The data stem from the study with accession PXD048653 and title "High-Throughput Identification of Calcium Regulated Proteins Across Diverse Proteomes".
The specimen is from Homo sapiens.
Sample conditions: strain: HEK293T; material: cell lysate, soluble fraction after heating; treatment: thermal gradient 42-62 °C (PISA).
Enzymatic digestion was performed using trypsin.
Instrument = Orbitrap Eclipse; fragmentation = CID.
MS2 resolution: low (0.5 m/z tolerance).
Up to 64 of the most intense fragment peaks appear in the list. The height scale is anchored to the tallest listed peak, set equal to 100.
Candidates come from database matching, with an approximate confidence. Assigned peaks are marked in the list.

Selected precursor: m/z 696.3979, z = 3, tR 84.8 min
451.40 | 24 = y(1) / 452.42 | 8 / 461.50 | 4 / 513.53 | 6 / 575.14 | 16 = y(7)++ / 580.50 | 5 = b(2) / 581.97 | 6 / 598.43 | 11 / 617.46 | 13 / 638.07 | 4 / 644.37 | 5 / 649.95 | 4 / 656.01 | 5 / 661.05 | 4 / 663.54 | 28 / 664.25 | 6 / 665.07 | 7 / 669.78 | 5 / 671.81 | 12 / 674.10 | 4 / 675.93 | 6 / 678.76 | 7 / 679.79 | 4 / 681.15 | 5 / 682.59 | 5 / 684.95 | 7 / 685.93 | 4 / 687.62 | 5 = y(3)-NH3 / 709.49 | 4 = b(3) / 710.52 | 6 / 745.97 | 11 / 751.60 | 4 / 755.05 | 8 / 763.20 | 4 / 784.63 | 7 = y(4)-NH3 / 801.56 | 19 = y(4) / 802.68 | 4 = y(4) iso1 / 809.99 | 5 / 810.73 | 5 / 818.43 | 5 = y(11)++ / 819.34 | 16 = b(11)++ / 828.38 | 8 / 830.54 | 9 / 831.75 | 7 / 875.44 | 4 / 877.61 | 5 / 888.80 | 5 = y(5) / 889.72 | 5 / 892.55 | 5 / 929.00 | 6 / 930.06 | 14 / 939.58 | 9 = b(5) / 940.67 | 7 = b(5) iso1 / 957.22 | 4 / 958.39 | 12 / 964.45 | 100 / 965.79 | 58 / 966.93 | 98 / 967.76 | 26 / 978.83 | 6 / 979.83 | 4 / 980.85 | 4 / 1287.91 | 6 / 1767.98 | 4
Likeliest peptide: [TMTpro]-FQETEFLSPPRK[TMTpro]
Estimated confidence: confident, 99%
Not ruled out: none
Modified residues: a TMTpro tag on the N-terminus and a TMTpro tag on K12; Elemental formula: C84[13C]14H153N19[15N]4O26; Theoretical neutral mass: 2086.1708 Da; Share of listed intensity explained: 17%; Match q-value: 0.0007; Taxon: Homo sapiens; Observed mass: 2086.172 Da